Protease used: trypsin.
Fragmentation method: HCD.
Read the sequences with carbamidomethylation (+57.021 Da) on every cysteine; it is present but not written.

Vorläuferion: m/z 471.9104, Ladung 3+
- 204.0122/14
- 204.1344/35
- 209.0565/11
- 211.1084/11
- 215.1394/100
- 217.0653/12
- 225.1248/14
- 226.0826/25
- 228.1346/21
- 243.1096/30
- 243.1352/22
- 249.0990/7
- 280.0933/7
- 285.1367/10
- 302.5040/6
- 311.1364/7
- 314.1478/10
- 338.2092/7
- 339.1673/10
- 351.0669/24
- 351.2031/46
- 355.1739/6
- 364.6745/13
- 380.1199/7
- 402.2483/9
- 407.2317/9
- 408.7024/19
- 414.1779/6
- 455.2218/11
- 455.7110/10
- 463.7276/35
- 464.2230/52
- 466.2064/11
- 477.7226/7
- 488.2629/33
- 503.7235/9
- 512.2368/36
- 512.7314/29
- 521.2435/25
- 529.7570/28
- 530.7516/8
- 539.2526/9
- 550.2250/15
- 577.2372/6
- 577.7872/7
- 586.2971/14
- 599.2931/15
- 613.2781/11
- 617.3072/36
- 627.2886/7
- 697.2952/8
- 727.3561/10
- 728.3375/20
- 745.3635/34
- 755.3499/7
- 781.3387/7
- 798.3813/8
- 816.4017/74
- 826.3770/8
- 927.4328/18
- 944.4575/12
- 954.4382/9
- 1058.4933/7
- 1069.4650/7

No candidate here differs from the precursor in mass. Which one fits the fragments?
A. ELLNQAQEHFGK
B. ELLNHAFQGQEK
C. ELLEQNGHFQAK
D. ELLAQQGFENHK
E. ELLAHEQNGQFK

Option A, ELLNQAQEHFGK.

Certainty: 0.99
Fragment annotation:
204.1344  y2
215.1394  a2
225.1248  b2-H2O
228.1346  internal LN
243.1096  internal NQ
243.1352  b2
285.1367  internal HF
314.1478  internal NQA
338.2092  b3-H2O
351.2031  y3
364.6745  y6-NH3²⁺
408.7024  y7²⁺
414.1779  internal EHF
463.7276  y8-H2O²⁺
464.2230  y8-NH3²⁺
466.2064  internal AQEH
488.2629  y4
521.2435  y9-NH3²⁺
529.7570  y9²⁺
577.7872  y10-NH3²⁺
586.2971  y10²⁺
599.2931  y5-H2O
617.3072  y5
727.3561  y6-H2O
728.3375  y6-NH3
745.3635  y6
798.3813  y7-H2O
816.4017  y7
927.4328  y8-NH3
944.4575  y8
1058.4933  y9